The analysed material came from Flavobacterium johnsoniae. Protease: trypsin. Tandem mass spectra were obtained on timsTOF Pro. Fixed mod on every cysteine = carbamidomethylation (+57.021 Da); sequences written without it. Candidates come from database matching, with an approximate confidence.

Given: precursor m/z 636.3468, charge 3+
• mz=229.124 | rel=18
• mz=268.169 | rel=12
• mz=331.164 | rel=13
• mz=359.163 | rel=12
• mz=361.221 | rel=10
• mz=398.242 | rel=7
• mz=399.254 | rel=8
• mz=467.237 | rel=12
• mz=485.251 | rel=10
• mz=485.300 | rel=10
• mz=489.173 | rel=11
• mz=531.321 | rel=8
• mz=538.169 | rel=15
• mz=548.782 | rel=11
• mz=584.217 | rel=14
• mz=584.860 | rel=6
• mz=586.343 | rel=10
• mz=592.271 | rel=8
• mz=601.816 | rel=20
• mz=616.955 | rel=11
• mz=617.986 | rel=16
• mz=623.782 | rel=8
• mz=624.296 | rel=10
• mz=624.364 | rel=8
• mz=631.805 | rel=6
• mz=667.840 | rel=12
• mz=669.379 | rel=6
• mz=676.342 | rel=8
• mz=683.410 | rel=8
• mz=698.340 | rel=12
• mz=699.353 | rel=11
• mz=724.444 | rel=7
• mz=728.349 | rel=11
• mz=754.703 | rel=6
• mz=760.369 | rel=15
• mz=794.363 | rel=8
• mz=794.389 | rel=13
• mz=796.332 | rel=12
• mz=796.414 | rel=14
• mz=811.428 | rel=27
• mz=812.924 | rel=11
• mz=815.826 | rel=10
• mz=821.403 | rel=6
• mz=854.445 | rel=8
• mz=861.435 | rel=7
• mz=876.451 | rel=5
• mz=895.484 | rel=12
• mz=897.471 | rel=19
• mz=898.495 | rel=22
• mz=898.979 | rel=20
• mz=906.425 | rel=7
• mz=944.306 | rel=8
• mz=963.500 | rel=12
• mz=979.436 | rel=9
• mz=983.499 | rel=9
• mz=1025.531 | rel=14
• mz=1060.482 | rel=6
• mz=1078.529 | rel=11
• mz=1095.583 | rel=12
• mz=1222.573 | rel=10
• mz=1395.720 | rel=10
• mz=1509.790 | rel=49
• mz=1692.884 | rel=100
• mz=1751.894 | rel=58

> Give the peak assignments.
796.414 -> y6 | 895.484 -> y7 +V | 698.340 -> y11++ | 811.428 -> y13++ +II | 1692.884 -> y14 +A | 897.471 -> y15++ +T | 399.254 -> b4 | 1078.529 -> y9-NH3 | 794.389 -> b14-NH3++ | 485.251 -> int INWA

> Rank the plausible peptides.
* ITAIINWAEVNNQHKR (confident)

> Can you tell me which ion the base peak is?
The ion at m/z 1692.884 is y14, corresponding to the last 14 residues (AIINWAEVNNQHKR), charge 1+.

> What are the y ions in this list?
y6, y7, y11, y13, y14 and y15.

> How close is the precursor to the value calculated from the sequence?
A theoretical m/z of 636.3464 puts the error at +0.7 ppm.